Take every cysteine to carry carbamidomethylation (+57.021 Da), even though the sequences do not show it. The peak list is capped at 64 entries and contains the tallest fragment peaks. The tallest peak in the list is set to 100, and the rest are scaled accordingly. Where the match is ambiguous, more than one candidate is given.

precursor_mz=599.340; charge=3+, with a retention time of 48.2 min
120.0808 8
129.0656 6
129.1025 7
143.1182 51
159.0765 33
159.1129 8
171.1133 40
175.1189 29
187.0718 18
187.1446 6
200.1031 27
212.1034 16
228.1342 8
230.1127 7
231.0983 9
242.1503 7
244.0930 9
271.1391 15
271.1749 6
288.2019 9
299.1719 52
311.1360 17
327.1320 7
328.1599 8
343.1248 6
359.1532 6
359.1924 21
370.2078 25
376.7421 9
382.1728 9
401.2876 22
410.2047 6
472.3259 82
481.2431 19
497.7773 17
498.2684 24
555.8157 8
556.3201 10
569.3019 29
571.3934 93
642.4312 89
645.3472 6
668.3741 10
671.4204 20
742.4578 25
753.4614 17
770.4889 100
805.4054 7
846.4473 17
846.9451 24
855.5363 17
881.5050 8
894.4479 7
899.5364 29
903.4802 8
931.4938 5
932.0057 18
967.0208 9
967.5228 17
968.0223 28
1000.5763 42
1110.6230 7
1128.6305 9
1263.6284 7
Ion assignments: {"143.1182": "a2+", "171.1133": "b2+", "175.1189": "y1+", "200.1031": "int. QA", "212.1034": "int. QT-H2O", "228.1342": "int. VQ", "230.1127": "int. QT", "231.0983": "int. TE", "242.1503": "int. LQ", "271.1391": "int. AQA", "271.1749": "a3+", "288.2019": "y2+", "299.1719": "b3+", "328.1599": "int. QAQ", "370.2078": "b4+", "401.2876": "y3+", "472.3259": "y4+", "481.2431": "b5-NH3+", "498.2684": "b5+", "555.8157": "y10-H2O++", "556.3201": "y10-H2O++ isotope", "569.3019": "b6+", "571.3934": "y5+", "642.4312": "y6+", "668.3741": "b7+", "753.4614": "y7-NH3+", "770.4889": "y7+", "899.5364": "y8+", "1000.5763": "y9+", "1110.6230": "y10-H2O+", "1128.6305": "y10+"}
Candidates:
  GLQAQAVQTEQAVALLR: very high
PTMs: none
Chemical formula: C77H134N24O25
Share of listed intensity explained: 68%
Source protein: Scavenger receptor class A member 5 (SCARA5, Q6ZMJ2)
Position in protein: 155-171
Protein's organism: Homo sapiens
Order taken from the database: G1-L2

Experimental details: Sample species: Homo sapiens. Which fragmentation method? HCD.